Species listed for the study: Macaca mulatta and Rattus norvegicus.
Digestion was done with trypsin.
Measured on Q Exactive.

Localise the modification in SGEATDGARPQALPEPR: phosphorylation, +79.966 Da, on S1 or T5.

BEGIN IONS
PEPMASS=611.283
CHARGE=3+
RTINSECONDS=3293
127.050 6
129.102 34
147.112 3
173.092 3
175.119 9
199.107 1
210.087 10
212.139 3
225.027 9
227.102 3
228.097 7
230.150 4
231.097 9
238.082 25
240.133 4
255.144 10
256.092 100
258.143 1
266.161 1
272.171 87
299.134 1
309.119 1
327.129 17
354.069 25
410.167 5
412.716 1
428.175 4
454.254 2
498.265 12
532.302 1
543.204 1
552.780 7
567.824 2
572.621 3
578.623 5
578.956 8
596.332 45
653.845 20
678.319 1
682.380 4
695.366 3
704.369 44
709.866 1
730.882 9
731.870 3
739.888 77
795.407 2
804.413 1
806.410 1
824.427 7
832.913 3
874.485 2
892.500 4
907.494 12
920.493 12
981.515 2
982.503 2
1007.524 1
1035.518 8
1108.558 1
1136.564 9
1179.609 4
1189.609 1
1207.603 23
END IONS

On the basis of b3+ at 354.069, y13++ at 704.369 and y14++ at 739.888, the site that fits is S1, not T5. S[+79.9663]GEATDGARPQALPEPR, modified at S1.

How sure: firm
Fragment assignments: 127.05 b2-H3PO4+, 173.09 internal AT, 175.12 y1+, 199.11 internal PE-CO, 225.03 b2+, 227.10 internal PE, 255.14 y2-NH3+, 256.09 b3-H3PO4+, 272.17 y2+, 327.13 b4-H3PO4+, 354.07 b3+, 428.18 b5-H3PO4+, 454.25 y8++, 498.27 y4+, 532.30 y9++, 543.20 b6-H3PO4+, 567.82 y10++, 578.62 p-H3PO4+++, 578.96 p-H3PO4+++ 13C, 596.33 y11++, 653.85 y12++, 682.38 y6+, 695.37 y13-H2O++, 704.37 y13++, 730.88 y14-H2O++, 739.89 y14++, 795.41 y15-H2O++, 804.41 y15++, 832.91 y16++, 907.49 y8+